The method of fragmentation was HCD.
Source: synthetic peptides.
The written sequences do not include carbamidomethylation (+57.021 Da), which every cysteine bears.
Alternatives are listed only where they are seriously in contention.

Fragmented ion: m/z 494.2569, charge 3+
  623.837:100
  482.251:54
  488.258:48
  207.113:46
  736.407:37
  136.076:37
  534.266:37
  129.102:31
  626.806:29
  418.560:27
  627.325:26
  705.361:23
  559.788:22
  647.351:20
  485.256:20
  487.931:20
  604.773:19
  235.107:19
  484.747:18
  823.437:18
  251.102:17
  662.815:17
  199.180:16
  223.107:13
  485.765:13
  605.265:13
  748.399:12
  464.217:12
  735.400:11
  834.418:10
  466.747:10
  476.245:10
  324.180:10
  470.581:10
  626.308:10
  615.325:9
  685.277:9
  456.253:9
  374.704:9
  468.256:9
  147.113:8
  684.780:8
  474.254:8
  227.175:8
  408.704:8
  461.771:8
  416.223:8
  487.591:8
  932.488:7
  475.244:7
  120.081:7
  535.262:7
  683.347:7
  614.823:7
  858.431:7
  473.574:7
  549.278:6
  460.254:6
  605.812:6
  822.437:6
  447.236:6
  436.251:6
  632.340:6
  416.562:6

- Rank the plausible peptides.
  AYKWPSTLSYHK 99%

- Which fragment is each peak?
  y10++ 623.837, prec-H2O+++ 488.258, a2 207.113, immonium Y 136.076, y4 534.266, y1-H2O 129.102, y11++ 705.361, y9++ 559.788, y5 647.351, b2 235.107, internal SY 251.102, internal SY-CO 223.107, y6 748.399, b7 834.418, y8++ 466.747, y5++ 324.180, y11+++ 470.581, y10-NH3++ 615.325, y6++ 374.704, y1 147.113, b8++ 474.254, b7-H2O++ 408.704, y10+++ 416.223, y8 932.488, y10-H2O++ 614.823, b4 549.278, y3 447.236